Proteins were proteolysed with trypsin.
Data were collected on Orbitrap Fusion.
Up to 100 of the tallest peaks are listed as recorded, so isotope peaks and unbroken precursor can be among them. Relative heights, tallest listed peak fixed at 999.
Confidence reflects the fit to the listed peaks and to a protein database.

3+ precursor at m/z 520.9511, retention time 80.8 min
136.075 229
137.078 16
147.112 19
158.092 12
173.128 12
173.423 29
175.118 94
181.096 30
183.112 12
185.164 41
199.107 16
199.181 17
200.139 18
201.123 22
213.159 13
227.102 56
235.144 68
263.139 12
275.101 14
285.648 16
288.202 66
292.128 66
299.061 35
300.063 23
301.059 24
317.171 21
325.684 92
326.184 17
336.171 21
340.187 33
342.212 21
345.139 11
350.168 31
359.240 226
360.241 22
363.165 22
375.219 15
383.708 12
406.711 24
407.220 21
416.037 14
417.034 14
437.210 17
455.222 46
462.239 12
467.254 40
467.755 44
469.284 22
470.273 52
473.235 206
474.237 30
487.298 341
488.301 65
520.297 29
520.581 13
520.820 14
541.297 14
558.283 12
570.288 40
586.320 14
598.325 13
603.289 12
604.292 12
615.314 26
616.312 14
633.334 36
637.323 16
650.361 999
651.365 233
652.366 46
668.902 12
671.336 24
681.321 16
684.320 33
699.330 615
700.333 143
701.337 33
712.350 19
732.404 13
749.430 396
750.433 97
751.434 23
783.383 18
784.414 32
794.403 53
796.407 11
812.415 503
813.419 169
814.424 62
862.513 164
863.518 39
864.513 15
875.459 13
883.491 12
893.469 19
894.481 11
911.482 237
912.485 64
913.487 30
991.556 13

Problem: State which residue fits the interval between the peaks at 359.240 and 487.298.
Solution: Observed 128.058, residue mass 128.059, matched to glutamine (Q).

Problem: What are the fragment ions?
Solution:
- 175.12: y1 +R
- 288.20: y2 +I
- 359.24: y3 +A
- 487.30: y4 +Q
- 650.36: y5 +Y
- 325.68: y5^2
- 749.43: y6 +V
- 375.22: y6^2
- 862.51: y7 +L
- 991.56: y8 +E
- 200.14: b2 +KA
- 473.24: b5 +GTD
- 570.29: b6 +P
- 285.65: b6^2
- 699.33: b7 +E
- 350.17: b7^2
- 812.42: b8 +L
- 406.71: b8^2
- 911.48: b9 +V
- 637.32: b12^2 +YQA
- 158.09: y1-17
- 342.21: y3-17
- 469.28: y4-18
- 470.27: y4-17
- 633.33: y5-17
- 317.17: y5-17^2
- 732.40: y6-17
- 183.11: b2-17
- 455.22: b5-18
- 681.32: b7-18
- 794.40: b8-18
- 893.47: b9-18
- 671.34: a7
- 784.41: a8
- 883.49: a9
- 185.16: internal-LV-28
- 199.11: internal-PE-28
- 213.16: internal-LV
- 227.10: internal-PE
- 235.14: internal-VY-28
- 263.14: internal-VY
- 292.13: internal-YQ
- 340.19: internal-PEL
- 345.14: internal-AGTD
- 363.17: internal-YQA
- 136.08: Y immonium
- 137.08: Y immonium M+1
- 326.18: y5^2 M+1
- 360.24: y3 M+1
- 474.24: b5 M+1
- 488.30: y4 M+1
- 651.37: y5 M+1
- 652.37: y5 M+2
- 700.33: b7 M+1
- 701.34: b7 M+2
- 750.43: y6 M+1
- 751.43: y6 M+2
- 813.42: b8 M+1
- 814.42: b8 M+2
- 863.52: y7 M+1
- 912.49: b9 M+1
- 913.49: b9 M+2

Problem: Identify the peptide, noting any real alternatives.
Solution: KAGTDPELVYQAIR (99%)

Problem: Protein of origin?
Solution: 2-hydroxy-3-oxopropionate reductase (ABID13_001308, A0A3E2VHA4, Enterocloster citroniae), residues 193 to 206; number of other genes with the same peptide: 2.

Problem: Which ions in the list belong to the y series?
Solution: y1, y2, y3, y4, y5, y6, y7 and y8.

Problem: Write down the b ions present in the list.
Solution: b2, b5, b6, b7, b8, b9 and b12.

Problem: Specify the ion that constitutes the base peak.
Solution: The ion observed at m/z 650.361 is y5. It represents the last 5 residues (YQAIR), charge 1+.